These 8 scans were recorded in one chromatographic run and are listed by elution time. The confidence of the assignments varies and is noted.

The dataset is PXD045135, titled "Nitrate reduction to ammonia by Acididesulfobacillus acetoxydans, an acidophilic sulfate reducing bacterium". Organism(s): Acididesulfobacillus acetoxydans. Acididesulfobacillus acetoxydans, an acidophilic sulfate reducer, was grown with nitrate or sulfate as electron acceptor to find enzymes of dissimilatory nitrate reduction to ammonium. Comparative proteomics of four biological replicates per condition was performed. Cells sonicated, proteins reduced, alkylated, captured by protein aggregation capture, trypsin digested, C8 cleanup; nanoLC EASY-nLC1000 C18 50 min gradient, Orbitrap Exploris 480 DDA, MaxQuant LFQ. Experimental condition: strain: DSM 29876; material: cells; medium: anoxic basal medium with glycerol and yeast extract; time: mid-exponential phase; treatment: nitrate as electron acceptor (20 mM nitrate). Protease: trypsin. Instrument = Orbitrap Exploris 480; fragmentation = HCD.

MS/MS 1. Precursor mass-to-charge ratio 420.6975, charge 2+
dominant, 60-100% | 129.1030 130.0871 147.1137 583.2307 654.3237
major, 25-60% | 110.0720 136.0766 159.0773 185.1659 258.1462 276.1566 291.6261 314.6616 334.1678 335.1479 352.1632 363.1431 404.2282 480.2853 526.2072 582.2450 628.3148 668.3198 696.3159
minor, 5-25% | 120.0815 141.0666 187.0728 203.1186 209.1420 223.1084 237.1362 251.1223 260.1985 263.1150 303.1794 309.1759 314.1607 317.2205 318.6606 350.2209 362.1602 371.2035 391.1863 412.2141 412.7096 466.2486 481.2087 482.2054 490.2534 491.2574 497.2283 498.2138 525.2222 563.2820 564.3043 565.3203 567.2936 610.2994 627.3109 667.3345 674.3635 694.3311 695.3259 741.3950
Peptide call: GESYTAGR
Estimated confidence: good, 90%
Next best: n/a
Theoretical neutral mass: 839.3773 Da
Backbone bonds with an ion: 4 of 7
Source protein: nitrate reductase (quinone) (DEACI_1355, A0A8S0WF62)
Location: 350-357
Taxon: Acididesulfobacillus acetoxydans
Annotation: immonium Y 136.0766, a2+ 159.0773, b2+ 187.0728, y3+ 303.1794, y6-H2O++ 318.6606, y4+ 404.2282, y5+ 567.2936, y6+ 654.3237

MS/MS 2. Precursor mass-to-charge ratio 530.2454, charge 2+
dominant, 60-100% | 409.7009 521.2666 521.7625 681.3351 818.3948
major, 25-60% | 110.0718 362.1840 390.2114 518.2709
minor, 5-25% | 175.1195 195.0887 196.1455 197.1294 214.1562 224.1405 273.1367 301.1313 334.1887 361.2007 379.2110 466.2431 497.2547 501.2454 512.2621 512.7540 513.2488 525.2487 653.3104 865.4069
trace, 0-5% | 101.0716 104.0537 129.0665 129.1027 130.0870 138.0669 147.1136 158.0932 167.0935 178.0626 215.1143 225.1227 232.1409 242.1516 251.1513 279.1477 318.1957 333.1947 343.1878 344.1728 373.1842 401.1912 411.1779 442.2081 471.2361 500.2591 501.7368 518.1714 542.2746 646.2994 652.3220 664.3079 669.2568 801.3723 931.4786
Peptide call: GHSEEEMIK
Estimated confidence: good, 90%
Next best: n/a
Theoretical neutral mass: 1058.4703 Da
Backbone bonds with an ion: 4 of 8
Source protein: histidine kinase (DEACI_2520, A0A8S0X5Q2)
Location: 78-86
Taxon: Acididesulfobacillus acetoxydans
Annotation: immonium M 104.0537, immonium H 110.0718, y1-H2O+ 129.1027, y1-NH3+ 130.0870, y1+ 147.1136, a2+ 167.0935, b2+ 195.0887, y8++ 501.7368, b6+ 669.2568, y7+ 865.4069

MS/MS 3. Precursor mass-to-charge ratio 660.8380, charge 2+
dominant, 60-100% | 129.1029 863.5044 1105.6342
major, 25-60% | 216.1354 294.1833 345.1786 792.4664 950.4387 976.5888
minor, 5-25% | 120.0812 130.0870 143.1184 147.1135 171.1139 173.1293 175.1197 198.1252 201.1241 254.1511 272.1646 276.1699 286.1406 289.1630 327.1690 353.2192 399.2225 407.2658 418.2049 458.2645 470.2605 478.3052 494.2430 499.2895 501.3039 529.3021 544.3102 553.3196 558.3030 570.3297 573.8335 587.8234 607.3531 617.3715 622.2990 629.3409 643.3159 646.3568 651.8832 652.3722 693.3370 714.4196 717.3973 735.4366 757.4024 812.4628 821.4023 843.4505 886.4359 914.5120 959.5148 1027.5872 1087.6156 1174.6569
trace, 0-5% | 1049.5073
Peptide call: GLTVEQAQAM[Oxidation]TR
Estimated confidence: good, 90%
Next best: n/a
Theoretical neutral mass: 1319.6503 Da
Backbone bonds with an ion: 9 of 11
Source protein: Peptidase M29 aminopeptidase II (DEACI_1959, A0A8S0W925)
Location: 68-79
Taxon: Acididesulfobacillus acetoxydans
Annotation: a2+ 143.1184, b2+ 171.1139, y1+ 175.1197, b3-H2O+ 254.1511, b3+ 272.1646, y2+ 276.1699, b4-H2O+ 353.2192, y4+ 494.2430, y5-CH4SO+ 558.3030, y5+ 622.2990, y6-CH4SO+ 629.3409, y6+ 693.3370, y7-CH4SO+ 757.4024, y7+ 821.4023, y8+ 950.4387, y9+ 1049.5073
Looks chimeric with: SKELAGKEALFK, charge 2, m/z 660.88; its peaks: y1+ 147.1135, b2+ 216.1354, y2+ 294.1833, b3+ 345.1786, y3+ 407.2658, b4+ 458.2645, y4+ 478.3052, b5+ 529.3021, b7+ 714.4196, y7+ 792.4664, y8+ 863.5044, y9+ 976.5888, b10+ 1027.5872, y10+ 1105.6342, b11+ 1174.6569

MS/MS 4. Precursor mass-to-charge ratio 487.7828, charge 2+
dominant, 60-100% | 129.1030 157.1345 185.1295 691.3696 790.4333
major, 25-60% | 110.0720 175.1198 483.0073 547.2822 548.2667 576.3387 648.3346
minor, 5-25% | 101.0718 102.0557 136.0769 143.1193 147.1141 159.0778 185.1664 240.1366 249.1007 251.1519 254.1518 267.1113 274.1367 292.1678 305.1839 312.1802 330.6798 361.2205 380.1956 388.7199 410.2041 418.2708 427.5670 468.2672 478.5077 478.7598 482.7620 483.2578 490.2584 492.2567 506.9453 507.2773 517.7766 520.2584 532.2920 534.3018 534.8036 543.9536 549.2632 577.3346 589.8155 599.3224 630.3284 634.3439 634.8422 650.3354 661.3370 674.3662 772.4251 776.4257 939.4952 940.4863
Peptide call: ALVDGTITGK
Estimated confidence: firm, 99%
Next best: n/a
Theoretical neutral mass: 973.5444 Da
Backbone bonds with an ion: 6 of 9
Source protein: Rhamnose ABC transporter, rhamnose-binding protein (DEACI_1981, A0A8S0Y2X0)
Location: 301-310
Taxon: Acididesulfobacillus acetoxydans
Annotation: y1-H2O+ 129.1030, y1+ 147.1141, a2+ 157.1345, b2+ 185.1295, y3+ 305.1839, y4+ 418.2708, y6+ 576.3387, y7+ 691.3696, y8-H2O+ 772.4251, y8+ 790.4333
Looks chimeric with: QGLEHLAEKYKTGESVR, charge 4, m/z 487.01; its peaks: y1+ 175.1198, y3+ 361.2205, y6+ 648.3346, y7+ 776.4257, y8+ 939.4952

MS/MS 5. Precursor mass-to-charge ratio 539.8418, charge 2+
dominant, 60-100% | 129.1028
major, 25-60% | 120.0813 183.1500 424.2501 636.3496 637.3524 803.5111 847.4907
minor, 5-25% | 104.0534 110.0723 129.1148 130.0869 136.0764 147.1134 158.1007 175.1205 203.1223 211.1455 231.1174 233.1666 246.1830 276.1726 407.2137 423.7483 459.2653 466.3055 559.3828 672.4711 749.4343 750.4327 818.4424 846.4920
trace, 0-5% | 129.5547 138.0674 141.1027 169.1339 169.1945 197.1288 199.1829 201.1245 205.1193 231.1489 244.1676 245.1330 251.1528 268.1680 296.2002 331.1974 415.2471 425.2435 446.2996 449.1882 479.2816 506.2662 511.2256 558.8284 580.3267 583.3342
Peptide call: FKMLLTVVK
Estimated confidence: firm, 99%
Next best: n/a
Theoretical neutral mass: 1077.6620 Da
Backbone bonds with an ion: 7 of 8
Source protein: Cupin domain protein (DEACI_0772, A0A8S0W3G4)
Location: 102-110
Taxon: Acididesulfobacillus acetoxydans
Annotation: immonium M 104.0534, immonium F 120.0813, y1-H2O+ 129.1028, y1-NH3+ 130.0869, y1+ 147.1134, y2+ 246.1830, b2+ 276.1726, b3+ 407.2137, y4+ 446.2996, internal MLLT 459.2653, y8++ 466.3055, y5+ 559.3828, y6+ 672.4711, y7+ 803.5111

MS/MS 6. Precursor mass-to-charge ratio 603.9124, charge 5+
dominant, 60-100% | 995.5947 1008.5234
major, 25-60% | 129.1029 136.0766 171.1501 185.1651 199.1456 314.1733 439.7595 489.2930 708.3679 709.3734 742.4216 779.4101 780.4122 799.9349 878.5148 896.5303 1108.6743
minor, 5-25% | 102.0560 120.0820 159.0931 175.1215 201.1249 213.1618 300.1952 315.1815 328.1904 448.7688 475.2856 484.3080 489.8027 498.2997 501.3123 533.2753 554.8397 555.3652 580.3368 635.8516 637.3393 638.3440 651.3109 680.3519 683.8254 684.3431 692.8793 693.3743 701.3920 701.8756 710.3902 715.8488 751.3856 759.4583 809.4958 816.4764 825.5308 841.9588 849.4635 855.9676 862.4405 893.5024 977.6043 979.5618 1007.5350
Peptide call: LQDKVFDYYEEALNQGYNPVKPEKK
Estimated confidence: tentative, 60%
Next best: none of these [tentative, 40%]
Annotation: immonium E 102.0560, immonium F 120.0820, y1-H2O+ 129.1029, immonium Y 136.0766, y4+ 501.3123, y10++ 580.3368, y11-NH3++ 635.8516, b10++ 651.3109, y7+ 825.5308

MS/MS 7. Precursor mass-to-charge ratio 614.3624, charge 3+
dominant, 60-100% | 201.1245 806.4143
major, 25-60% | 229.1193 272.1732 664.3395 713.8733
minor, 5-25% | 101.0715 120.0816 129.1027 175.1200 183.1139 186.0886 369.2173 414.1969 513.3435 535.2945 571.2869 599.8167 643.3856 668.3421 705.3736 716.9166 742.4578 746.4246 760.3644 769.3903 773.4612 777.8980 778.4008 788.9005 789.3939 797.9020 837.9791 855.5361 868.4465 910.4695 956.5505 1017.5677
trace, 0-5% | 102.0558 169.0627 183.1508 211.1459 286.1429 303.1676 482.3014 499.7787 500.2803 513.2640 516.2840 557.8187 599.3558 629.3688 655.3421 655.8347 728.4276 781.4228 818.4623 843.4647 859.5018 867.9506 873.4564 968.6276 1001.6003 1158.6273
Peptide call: FGNIEQALIITQPVVAK
Estimated confidence: good, 90%
Next best: n/a
Theoretical neutral mass: 1840.0458 Da
Backbone bonds with an ion: 5 of 16
Source protein: 3-dehydroquinate synthase (aroB, A0A8S0W3E5)
Location: 36-52
Taxon: Acididesulfobacillus acetoxydans
Annotation: immonium Q 101.0715, immonium E 102.0558, immonium F 120.0816, y1-H2O+ 129.1027, y2-NH3+ 201.1245, y5+ 513.3435, y7+ 742.4578, b7+ 760.3644, y8+ 855.5361, b8+ 873.4564, y9+ 968.6276
Looks chimeric with: IREGDPLEIFVDREGEVILKK, charge 4, m/z 614.60; its peaks: b5+ 571.2869, b6+ 668.3421, b7+ 781.4228, b8+ 910.4695

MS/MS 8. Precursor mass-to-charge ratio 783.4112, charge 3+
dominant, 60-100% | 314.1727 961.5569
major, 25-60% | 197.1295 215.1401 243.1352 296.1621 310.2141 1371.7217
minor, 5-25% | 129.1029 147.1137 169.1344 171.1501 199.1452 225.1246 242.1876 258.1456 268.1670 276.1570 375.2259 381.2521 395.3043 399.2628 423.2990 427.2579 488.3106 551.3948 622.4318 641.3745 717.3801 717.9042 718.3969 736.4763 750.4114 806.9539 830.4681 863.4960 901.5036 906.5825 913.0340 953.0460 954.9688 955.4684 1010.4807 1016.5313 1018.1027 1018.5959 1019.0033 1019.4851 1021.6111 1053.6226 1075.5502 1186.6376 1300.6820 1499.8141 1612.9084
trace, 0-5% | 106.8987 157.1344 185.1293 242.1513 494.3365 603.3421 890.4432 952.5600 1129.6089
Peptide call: VVLQEQASELEKTAEELFER
Estimated confidence: tentative, 60%
Next best: none of these [tentative, 40%]
Annotation: a2+ 171.1501, b2+ 199.1452, b7-H2O+ 750.4114, y15++ 890.4432, y16++ 954.9688, y16++ iso1 955.4684, y17-NH3++ 1010.4807, y17++ 1019.0033, y18++ 1075.5502
Looks chimeric with: ELALPVILKANGLDALNDLVEK, charge 3, m/z 783.46; its peaks: y1+ 147.1137, b2+ 243.1352, y2+ 276.1570, b3+ 314.1727, y3+ 375.2259, b4+ 427.2579, y4+ 488.3106, y5+ 603.3421, y6+ 717.3801, y7+ 830.4681, y8+ 901.5036, y9+ 1016.5313, y11+ 1186.6376, y12+ 1300.6820, y13+ 1371.7217, y14+ 1499.8141, y15+ 1612.9084